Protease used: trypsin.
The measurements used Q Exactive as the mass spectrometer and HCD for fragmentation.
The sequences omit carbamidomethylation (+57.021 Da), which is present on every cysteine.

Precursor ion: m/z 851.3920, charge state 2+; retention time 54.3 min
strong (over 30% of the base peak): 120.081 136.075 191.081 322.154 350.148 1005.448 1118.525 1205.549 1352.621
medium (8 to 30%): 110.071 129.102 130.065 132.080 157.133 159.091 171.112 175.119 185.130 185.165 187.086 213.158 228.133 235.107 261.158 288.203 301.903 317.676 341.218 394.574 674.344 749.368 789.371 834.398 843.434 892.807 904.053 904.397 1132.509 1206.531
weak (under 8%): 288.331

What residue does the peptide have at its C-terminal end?
R (arginine).

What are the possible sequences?
YWFSITDDEQELR, 0.99

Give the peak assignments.
120.081 = immonium F, 136.075 = immonium Y, 159.091 = immonium W, 175.119 = y1+, 235.107 = int FS, 288.203 = y2+, 322.154 = a2+, 350.148 = b2+, 674.344 = y5+, 789.371 = y6+, 904.397 = y7+, 1005.448 = y8+, 1118.525 = y9+, 1205.549 = y10+, 1352.621 = y11+